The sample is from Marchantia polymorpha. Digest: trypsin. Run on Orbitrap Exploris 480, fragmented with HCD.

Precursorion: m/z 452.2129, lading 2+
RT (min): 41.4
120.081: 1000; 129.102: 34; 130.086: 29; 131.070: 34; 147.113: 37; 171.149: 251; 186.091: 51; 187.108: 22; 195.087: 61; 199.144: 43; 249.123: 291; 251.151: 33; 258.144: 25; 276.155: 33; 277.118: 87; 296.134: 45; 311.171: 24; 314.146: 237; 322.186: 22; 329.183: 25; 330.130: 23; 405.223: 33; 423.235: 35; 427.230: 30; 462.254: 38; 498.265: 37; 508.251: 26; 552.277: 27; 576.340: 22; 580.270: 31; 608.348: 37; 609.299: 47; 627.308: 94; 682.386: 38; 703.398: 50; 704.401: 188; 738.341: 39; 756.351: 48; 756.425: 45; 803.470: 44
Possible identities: {"FEEALHGT": 0.99}
Mods: none
Theoretical neutral mass: 902.4134 Da
Precursor mass error: -2.4 ppm
Explained intensity: 63%
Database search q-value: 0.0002
Explained peaks: y3+ (314.15) | y4+ (427.23) | y5+ (498.27) | y6+ (627.31) | y7+ (756.35) | b2+ (277.12) | y3-H2O+ (296.13) | y6-H2O+ (609.30) | y7-H2O+ (738.34) | a2+ (249.12) | internal-HG (195.09) | internal-LH (251.15) | internal-ALH (322.19) | internal-EEA (330.13) | Imm-F (120.08)